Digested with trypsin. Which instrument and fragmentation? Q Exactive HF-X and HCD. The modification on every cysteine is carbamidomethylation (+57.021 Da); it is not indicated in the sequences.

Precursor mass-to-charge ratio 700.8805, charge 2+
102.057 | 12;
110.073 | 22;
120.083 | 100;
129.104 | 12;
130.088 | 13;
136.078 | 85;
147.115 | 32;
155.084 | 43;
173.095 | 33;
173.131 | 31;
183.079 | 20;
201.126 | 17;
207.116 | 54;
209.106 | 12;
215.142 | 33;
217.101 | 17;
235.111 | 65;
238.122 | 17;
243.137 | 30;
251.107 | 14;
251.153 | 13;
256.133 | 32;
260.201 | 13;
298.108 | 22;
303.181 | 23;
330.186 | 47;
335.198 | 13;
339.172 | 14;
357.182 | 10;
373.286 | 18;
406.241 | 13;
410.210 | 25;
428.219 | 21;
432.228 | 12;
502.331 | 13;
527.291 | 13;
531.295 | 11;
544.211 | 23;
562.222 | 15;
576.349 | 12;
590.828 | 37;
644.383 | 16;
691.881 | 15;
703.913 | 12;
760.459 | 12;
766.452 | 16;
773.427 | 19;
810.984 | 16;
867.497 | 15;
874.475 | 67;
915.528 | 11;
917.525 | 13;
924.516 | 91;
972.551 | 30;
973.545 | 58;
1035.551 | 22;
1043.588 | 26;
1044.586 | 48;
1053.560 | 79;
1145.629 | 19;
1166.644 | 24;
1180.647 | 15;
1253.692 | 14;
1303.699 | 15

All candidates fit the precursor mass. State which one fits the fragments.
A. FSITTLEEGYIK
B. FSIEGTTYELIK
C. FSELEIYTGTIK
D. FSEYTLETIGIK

(B)

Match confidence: very high
Peak annotations: 102.057 immonium E; 120.083 immonium F; 129.104 y1-H2O; 130.088 y1-NH3; 136.078 immonium Y; 147.115 y1; 173.131 int SI-CO; 201.126 int SI; 207.116 a2; 215.142 int IE-CO; 217.101 b2-H2O; 235.111 b2; 243.137 int IE; 260.201 y2; 330.186 b3-H2O; 373.286 y3; 502.331 y4; 766.452 y6; 867.497 y7; 924.516 y8; 1035.551 y9-H2O; 1053.560 y9; 1166.644 y10
Probable second peptide in the scan: EADYTLLLHAGPEIAVASTK, 3+, precursor 700.38. Ions: 335.198 y3; 915.528 y9; 972.551 y10; 1043.588 y11; 1180.647 y12